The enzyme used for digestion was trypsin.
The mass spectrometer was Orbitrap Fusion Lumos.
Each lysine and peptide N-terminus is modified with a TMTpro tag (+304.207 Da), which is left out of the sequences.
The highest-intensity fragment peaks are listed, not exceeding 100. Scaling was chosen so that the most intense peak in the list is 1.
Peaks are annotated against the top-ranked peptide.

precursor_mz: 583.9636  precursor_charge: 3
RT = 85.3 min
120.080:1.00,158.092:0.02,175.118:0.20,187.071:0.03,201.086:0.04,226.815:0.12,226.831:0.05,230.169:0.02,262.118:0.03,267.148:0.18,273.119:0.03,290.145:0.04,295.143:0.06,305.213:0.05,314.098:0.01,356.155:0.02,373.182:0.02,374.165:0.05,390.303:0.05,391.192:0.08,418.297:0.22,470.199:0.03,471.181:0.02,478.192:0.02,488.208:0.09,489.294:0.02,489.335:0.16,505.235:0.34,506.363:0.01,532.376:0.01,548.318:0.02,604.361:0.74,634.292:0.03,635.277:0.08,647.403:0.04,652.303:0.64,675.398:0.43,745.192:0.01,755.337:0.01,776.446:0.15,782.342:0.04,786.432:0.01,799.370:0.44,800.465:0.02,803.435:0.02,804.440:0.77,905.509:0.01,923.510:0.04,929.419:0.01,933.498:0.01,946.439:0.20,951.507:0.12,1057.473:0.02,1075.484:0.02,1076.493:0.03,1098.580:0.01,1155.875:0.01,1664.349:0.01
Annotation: 175.118 y1 +R; 290.145 y2 +D; 391.192 y3 +T; 505.235 y4 +N; 652.303 y5 +F; 799.370 y6 +F; 946.439 y7 +F; 1075.484 y8 +E; 418.297 b1 +L; 489.335 b2 +A; 604.361 b3 +D; 675.398 b4 +A; 804.440 b5 +E; 951.507 b6 +F; 1098.580 b7 +F; 158.092 y1-NH3; 273.119 y2-NH3; 373.182 y3-H2O; 374.165 y3-NH3; 488.208 y4-NH3; 634.292 y5-H2O; 635.277 y5-NH3; 782.342 y6-NH3; 929.419 y7-NH3; 1057.473 y8-H2O; 786.432 b5-H2O; 933.498 b6-H2O; 390.303 a1; 647.403 a4; 776.446 a5; 923.510 a6; 187.071 int AD; 201.086 int AE; 262.118 int FN; 267.148 int FF-CO; 295.143 int FF; 478.192 int FNTD; 120.080 imm(F); 305.213 whole tag; 1076.493 y8 isotope
Best candidate: LADAEFFFNTDR
Chance of being right: 99%
Alternatives: none in contention
Modified residues: only the fixed ones
Theoretical neutral mass: 1748.8694 Da
Bonds covered: 11 of 11
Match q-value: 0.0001
Measured neutral mass: 1748.869 Da